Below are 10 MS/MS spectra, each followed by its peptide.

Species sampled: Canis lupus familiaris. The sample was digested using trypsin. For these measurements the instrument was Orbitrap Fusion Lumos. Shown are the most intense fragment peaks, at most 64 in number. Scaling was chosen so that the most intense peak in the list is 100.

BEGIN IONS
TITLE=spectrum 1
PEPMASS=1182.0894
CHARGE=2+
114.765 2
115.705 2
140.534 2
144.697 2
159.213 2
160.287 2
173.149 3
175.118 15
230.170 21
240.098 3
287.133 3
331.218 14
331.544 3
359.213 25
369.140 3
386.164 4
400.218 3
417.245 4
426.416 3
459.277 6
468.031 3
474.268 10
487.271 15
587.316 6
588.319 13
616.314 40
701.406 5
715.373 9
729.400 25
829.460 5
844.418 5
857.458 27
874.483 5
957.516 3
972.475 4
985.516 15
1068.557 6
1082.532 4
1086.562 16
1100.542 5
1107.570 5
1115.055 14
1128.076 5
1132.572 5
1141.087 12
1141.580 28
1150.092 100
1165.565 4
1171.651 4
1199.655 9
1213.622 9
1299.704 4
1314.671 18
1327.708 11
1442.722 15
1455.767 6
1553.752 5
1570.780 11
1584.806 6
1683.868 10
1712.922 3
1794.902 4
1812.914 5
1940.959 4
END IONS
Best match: (+229.16)-EQELQQTLQQEQSM(+15.99)LER - 0.99
Chemical formula: C94[13C]4H164N27[15N]O37S | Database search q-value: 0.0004 | Protein: Plectin (PLEC, A0A8I3N0L9) | Neutral mass: 2362.164 Da
Matched peaks: 1150.092: p-CH4SO++; 616.314: b3; 857.458: b5; 729.400: b4; 359.213: b1; 230.170: whole tag; 1314.671: y11-CH4SO; 1086.562: b7; 1442.722: y12-CH4SO; 487.271: b2; 175.118: y1; 985.516: b6; 331.218: a1; 588.319: a3; 1327.708: b9; 1570.780: y13-CH4SO; 1683.868: y14-CH4SO; 1213.622: y10-CH4SO; 1199.655: b8; 715.373: y6-CH4SO; 459.277: a2; 1584.806: b11; 1068.557: b7-H2O; 587.316: y5-CH4SO; 1455.767: b10; 701.406: a4; 1812.914: y15-CH4SO; 844.418: y7-CH4SO; 829.460: a5; 1940.959: y16-CH4SO; 972.475: y8-CH4SO; 1299.704: a9; 417.245: y3; 1171.651: a8; 957.516: a6; 400.218: y3-NH3; 287.133: y2-NH3

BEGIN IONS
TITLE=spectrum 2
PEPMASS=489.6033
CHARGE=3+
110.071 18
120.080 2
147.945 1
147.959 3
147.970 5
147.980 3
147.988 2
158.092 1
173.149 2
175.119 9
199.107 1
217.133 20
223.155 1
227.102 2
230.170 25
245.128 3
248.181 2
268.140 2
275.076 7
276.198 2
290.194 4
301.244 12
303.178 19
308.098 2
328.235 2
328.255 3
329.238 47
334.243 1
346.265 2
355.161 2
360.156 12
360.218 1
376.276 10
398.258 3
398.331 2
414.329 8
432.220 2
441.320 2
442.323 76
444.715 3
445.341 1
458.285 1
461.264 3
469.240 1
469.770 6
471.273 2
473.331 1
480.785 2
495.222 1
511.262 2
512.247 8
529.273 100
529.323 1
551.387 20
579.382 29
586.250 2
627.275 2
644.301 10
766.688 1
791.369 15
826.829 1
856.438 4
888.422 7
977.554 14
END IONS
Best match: (+229.16)-VLHPFDPEQR - 0.99
Chemical formula: C64[13C]4H104N17[15N]O18 | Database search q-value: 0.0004 | Protein: E3 ubiquitin-protein ligase makorin-2 (MKRN2, A0A8C0TDW1) | Neutral mass: 1465.788 Da
Matched peaks: 529.273: y4; 442.323: b2; 329.238: b1; 579.382: b3; 230.170: whole tag; 217.133: internal PF-CO; 551.387: a3; 303.178: y2; 110.071: immonium H; 791.369: y6; 301.244: a1; 360.156: internal PFD; 644.301: y5; 175.119: y1; 512.247: y4-NH3; 414.329: a2; 888.422: y7; 469.770: b6++; 290.194: b3++; 245.128: internal PF; 444.715: y7++; 227.102: internal PE; 355.161: internal PEQ; 120.080: immonium F; 627.275: y5-NH3; 511.262: y4-H2O; 432.220: y3; 586.250: internal PFDPE; 199.107: internal PE-CO; 158.092: y1-NH3

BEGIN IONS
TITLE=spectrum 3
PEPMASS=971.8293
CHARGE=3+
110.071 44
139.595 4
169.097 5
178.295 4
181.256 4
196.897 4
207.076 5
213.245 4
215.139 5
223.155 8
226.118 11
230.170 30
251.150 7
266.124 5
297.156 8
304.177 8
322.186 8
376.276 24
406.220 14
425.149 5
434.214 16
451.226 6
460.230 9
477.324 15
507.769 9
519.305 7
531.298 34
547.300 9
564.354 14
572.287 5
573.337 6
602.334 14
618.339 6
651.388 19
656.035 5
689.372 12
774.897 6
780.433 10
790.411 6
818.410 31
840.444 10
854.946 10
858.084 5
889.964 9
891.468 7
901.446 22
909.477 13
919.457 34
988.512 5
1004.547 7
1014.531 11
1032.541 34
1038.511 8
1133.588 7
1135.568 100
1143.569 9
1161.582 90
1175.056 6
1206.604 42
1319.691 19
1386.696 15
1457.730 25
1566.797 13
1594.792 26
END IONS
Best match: (+229.16)-SVDASETLEPAGAHLAPEEESSTK(+229.16) - 0.99
Chemical formula: C118[13C]8H203N29[15N]2O47 | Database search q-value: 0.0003 | Neutral mass: 2912.466 Da
Matched peaks: 1135.568: y8; 1161.582: b9; 110.071: immonium H; 1206.604: y9; 919.457: b7; 531.298: b3; 1032.541: b8; 818.410: b6; 230.170: whole tag; 1594.792: b14; 1457.730: b13; 376.276: y1; 901.446: b7-H2O; 651.388: y4; 1319.691: y10; 434.214: internal PAGAH; 477.324: y2; 1386.696: b12; 602.334: b4; 564.354: y3; 1566.797: y13-H2O; 909.477: y6; 689.372: b5; 226.118: internal PAG; 1014.531: b8-H2O; 780.433: y5; 889.964: b16++; 1143.569: b9-H2O; 547.300: internal PAGAHL; 1038.511: y7; 223.155: internal HL-CO; 322.186: internal AHL; 297.156: internal PAGA; 1133.588: a9; 251.150: internal HL; 891.468: y6-H2O; 1004.547: a8; 790.411: a6; 266.124: internal GAH; 215.139: internal TL; 169.097: internal PA

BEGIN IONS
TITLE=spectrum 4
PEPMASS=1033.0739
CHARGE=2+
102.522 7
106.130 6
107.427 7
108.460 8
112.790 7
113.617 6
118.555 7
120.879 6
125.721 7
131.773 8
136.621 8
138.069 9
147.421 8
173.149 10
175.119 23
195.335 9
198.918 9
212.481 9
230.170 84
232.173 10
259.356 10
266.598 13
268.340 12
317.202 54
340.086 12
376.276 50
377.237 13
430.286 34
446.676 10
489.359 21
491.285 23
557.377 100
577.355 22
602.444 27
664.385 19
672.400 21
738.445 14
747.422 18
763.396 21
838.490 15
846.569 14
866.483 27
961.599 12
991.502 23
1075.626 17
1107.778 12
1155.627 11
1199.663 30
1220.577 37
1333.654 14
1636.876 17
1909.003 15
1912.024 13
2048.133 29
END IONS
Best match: (+229.16)-SLFSTTPLTTDDGVLLR - 0.99
Chemical formula: C89[13C]4H154N21[15N]O30 | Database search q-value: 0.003 | Neutral mass: 2064.133 Da
Matched peaks: 557.377: y5; 230.170: whole tag; 317.202: b1; 430.286: b2; 1199.663: y11; 866.483: b6; 175.119: y1; 577.355: b3; 672.400: y6; 664.385: b4; 747.422: b5-H2O; 838.490: a6

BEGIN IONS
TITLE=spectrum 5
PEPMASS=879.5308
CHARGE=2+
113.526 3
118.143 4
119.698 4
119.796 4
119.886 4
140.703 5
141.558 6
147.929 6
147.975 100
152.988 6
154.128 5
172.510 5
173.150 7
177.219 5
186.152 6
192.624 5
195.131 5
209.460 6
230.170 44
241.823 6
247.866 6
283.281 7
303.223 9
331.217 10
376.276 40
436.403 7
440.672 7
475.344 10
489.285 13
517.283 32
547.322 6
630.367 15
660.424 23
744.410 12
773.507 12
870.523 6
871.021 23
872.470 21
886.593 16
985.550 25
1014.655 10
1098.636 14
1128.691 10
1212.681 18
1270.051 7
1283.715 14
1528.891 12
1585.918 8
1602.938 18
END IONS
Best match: (+229.16)-TGELNQLLNAVK(+229.16) - 0.99
Chemical formula: C72[13C]8H138N18[15N]2O23 | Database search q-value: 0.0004 | Protein: Ataxin 3 (TRIP11, A0A8C0SU42) | Neutral mass: 1757.047 Da
Matched peaks: 230.170: whole tag; 376.276: y1; 517.283: b3; 985.550: b7; 871.021: p-NH3++; 660.424: y4; 872.470: b6; 1212.681: b9; 886.593: y6; 630.367: b4; 1098.636: b8; 1283.715: b10; 489.285: a3; 744.410: b5; 773.507: y5; 475.344: y2; 1128.691: y8; 1014.655: y7; 331.217: b1; 303.223: a1; 870.523: p-H2O++

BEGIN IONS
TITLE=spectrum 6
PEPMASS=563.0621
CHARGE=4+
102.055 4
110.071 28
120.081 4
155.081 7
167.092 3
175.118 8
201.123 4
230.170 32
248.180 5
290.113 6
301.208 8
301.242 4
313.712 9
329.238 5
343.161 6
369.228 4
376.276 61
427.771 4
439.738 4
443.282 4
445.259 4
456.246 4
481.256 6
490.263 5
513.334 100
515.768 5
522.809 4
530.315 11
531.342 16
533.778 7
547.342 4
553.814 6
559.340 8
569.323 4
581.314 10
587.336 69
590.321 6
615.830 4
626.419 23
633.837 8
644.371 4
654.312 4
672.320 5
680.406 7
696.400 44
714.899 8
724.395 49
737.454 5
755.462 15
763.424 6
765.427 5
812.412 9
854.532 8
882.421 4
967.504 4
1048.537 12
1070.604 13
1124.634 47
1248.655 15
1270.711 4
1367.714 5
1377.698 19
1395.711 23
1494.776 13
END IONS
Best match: (+229.16)-VNSGHPGTSLSEVEIHK(+229.16) - 0.99
Chemical formula: C92[13C]8H163N25[15N]2O31 | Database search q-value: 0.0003 | Protein: KIAA1217 (KIAA1217, A0A8P0S9T5) | Neutral mass: 2248.219 Da
Matched peaks: 513.334: y2; 587.336: b4; 376.276: y1; 724.395: b5; 696.400: a5; 230.170: whole tag; 110.071: immonium H; 626.419: y3; 1395.711: b12; 1377.698: b12-H2O; 755.462: y4; 1248.655: b11-H2O; 1070.604: y7; 1494.776: b13; 1048.537: b9-H2O; 530.315: b3; 581.314: b10-H2O++; 313.712: y3++; 812.412: b14++; 714.899: y11++; 633.837: b11++; 854.532: y5; 559.340: a4; 533.778: b9++; 155.081: internal PG; 343.161: internal PGTS; 763.424: y12++; 481.256: b8-H2O++; 590.321: b10++; 737.454: y4-H2O; 490.263: b8++; 329.238: b1; 1367.714: a12; 439.738: b7++; 443.282: b2; 427.771: y5++; 369.228: y4-H2O++; 1270.711: y9; 102.055: immonium E; 456.246: internal PGTSL; 569.323: b4-H2O; 301.242: a1; 201.123: internal SL

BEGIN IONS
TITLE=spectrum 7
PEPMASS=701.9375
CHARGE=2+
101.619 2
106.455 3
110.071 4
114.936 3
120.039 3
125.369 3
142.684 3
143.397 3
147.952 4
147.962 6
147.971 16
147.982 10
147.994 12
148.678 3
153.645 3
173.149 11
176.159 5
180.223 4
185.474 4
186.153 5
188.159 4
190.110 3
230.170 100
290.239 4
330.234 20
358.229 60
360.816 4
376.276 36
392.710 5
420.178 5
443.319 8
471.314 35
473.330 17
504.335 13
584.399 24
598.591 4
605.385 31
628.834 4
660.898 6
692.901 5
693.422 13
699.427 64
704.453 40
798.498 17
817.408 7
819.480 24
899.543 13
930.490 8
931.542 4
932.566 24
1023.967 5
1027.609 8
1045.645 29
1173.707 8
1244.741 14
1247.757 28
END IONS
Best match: (+229.16)-QLLDVTQK(+229.16) - 0.99
Chemical formula: C57[13C]8H113N13[15N]2O18 | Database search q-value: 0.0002 | Neutral mass: 1401.860 Da
Matched peaks: 230.170: whole tag; 699.427: b4; 358.229: b1; 704.453: y4; 376.276: y1; 471.314: b2; 605.385: y3; 1045.645: y7; 584.399: b3; 932.566: y6; 819.480: y5; 330.234: a1; 798.498: b5; 504.335: y2; 899.543: b6; 693.422: p-NH3++; 443.319: a2; 1027.609: b7

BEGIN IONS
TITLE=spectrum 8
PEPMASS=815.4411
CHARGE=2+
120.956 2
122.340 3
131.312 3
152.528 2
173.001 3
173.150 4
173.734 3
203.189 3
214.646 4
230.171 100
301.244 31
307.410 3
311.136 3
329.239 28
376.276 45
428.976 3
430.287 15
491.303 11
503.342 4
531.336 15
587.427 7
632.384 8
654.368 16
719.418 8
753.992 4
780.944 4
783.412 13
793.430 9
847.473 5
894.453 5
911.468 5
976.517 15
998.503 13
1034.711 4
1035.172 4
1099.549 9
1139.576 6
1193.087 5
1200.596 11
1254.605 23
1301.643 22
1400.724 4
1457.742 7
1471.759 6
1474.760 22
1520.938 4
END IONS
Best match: (+229.16)-VTTTSQEYDK(+229.16) - 0.99
Chemical formula: C65[13C]8H118N14[15N]2O25 | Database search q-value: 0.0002 | Protein: Cyclin-G-associated kinase (GAK, A0A8I3MIP1) | Neutral mass: 1628.868 Da
Matched peaks: 230.171: whole tag; 376.276: y1; 301.244: a1; 329.239: b1; 1254.605: b9; 1301.643: y9; 654.368: y3; 430.287: b2; 976.517: b7; 531.336: b3; 998.503: y6; 783.412: y4; 491.303: y2; 1200.596: y8; 1099.549: y7; 719.418: b5; 632.384: b4; 1139.576: b8; 911.468: y5; 847.473: b6; 503.342: a3

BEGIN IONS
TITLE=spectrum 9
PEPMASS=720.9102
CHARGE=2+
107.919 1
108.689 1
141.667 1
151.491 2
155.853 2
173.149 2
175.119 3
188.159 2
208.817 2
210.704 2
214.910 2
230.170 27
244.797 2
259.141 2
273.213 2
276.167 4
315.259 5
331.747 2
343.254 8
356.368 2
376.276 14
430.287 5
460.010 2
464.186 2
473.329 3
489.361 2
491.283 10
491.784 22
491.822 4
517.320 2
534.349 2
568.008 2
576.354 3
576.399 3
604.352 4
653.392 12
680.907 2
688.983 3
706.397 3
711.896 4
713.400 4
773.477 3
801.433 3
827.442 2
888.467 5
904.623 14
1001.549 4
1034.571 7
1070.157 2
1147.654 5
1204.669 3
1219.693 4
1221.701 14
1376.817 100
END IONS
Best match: (+229.16)-LSSSM(+15.99)NSIK(+229.16) - 0.90
Chemical formula: C55[13C]8H111N13[15N]2O20S | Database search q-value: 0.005 | Protein: ELKS/RAB6-interacting/CAST family member 1 (ERC1, A0A8C0TU27) | Neutral mass: 1439.806 Da
Matched peaks: 230.170: whole tag; 376.276: y1; 343.254: b1; 1034.571: y8-CH4SO; 315.259: a1; 430.287: b2; 888.467: b7-CH4SO; 1001.549: b8-CH4SO; 604.352: b4; 576.354: a4; 576.399: y3; 773.477: y5-CH4SO; 801.433: b6-CH4SO; 517.320: b3; 489.361: y2

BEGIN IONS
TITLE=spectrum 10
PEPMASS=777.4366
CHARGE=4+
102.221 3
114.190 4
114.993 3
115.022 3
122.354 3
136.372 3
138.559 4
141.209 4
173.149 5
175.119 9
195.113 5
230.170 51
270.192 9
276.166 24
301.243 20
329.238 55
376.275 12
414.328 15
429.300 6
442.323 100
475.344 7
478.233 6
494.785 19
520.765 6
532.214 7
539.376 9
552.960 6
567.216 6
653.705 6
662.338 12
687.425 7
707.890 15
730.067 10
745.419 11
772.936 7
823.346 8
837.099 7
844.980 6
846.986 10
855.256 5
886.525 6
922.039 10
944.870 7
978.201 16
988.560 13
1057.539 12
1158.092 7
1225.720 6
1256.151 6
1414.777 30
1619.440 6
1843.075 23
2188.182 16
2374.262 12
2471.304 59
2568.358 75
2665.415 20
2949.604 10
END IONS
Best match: (+229.16)-VIPPPGETEDAK(+229.16)PISEPEK(+229.16)ETR - 0.99
Chemical formula: C129[13C]12H231N30[15N]3O44 | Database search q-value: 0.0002 | Neutral mass: 3105.717 Da
Matched peaks: 442.323: b2; 2568.358: y19; 2471.304: y18; 329.238: b1; 230.170: whole tag; 1414.777: y10; 276.166: y2; 1843.075: y12; 301.243: a1; 2665.415: y20; 494.785: y6++; 978.201: b21+++; 2188.182: y15; 414.328: a2; 707.890: y10++; 988.560: y6; 2374.262: y17; 922.039: y12++; 730.067: y15+++; 846.986: b12++; 175.119: y1; 539.376: b3; 772.936: p-H2O++++; 478.233: internal PPPGE; 886.525: y11++; 429.300: internal AK(+229.16); 195.113: internal PP